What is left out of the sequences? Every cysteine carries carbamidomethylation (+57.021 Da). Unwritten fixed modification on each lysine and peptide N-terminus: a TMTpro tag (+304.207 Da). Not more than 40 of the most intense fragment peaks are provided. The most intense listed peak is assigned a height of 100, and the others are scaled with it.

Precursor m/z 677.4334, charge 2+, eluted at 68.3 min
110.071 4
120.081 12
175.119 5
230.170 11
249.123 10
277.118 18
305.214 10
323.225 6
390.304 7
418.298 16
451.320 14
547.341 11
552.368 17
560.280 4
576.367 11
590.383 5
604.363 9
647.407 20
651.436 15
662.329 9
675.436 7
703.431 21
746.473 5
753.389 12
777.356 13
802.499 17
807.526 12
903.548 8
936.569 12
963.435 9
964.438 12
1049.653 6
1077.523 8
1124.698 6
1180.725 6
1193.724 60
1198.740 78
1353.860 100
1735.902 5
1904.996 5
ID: LEGVVTK, probability 0.99
Modifications: only the fixed ones | Chemical formula: C49[13C]14H110N10[15N]4O17 | Matched intensity: 47% | Bonds covered: 6 of 6
Fragment matches: parent = 1353.860 | b4 = 703.431 | b5 = 802.499 | y2 = 552.368 | b1 = 418.298 | y3 = 651.436 | y1 = 451.320 | y6 = 936.569 | y5 = 807.526 | b2 = 547.341 | a3 = 576.367 | tag ion = 305.214 | b3 = 604.363 | b6 = 903.548 | a4 = 675.436 | a1 = 390.304

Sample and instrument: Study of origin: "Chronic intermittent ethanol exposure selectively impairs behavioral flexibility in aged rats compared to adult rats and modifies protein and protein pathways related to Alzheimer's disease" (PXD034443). The biological source of the sample is Rattus norvegicus. The sample: material: hippocampus; time: young adult (8 weeks old at start); tmt mix: ethanol gavage and water gavage rats; fraction: 8. Proteins were digested with trypsin. The spectra were recorded on Q Exactive HF.